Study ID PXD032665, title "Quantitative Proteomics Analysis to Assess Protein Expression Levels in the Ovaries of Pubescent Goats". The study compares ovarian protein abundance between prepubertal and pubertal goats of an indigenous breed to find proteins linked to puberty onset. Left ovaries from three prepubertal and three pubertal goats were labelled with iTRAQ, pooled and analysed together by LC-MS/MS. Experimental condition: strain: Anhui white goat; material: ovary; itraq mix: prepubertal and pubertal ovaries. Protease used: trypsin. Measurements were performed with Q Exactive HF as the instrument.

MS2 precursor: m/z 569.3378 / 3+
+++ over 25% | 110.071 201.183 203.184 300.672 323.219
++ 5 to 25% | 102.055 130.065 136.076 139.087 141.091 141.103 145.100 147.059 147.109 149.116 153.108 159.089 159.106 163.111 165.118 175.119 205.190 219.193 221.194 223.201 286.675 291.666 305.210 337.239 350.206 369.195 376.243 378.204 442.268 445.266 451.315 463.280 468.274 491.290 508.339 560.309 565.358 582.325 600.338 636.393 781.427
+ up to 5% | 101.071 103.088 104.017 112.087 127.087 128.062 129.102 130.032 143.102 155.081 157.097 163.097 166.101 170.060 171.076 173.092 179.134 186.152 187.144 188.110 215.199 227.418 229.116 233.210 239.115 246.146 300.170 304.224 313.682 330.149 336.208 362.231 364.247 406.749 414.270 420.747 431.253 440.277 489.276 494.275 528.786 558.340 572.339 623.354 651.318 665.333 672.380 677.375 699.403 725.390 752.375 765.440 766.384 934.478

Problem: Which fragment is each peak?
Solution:
Imm-H	110.071
b3-H2O^2	291.666
b3^2	300.672
intact tag	305.210
b4^2	350.206
b1	376.243
b5^2	406.749
b2-H2O	445.266
y1	451.315
b2	463.280
y2	508.339
a3	572.339
b3-H2O	582.325
b3	600.338
y3	623.354
y4-NH3	677.375
b4	699.403
y5	781.427

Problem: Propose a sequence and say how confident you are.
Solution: (itraq8)-ASHVLISADGK(itraq8) (0.99)

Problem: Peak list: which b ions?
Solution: b1, b2, b3, b4 and b5.

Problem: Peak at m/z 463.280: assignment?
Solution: The ion observed at m/z 463.280 is b2. It represents the first 2 residues (AS), charge 1+.

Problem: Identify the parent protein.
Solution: STE20-related kinase adapter protein alpha (STRADA, A0A452DS99), residues 198 to 208.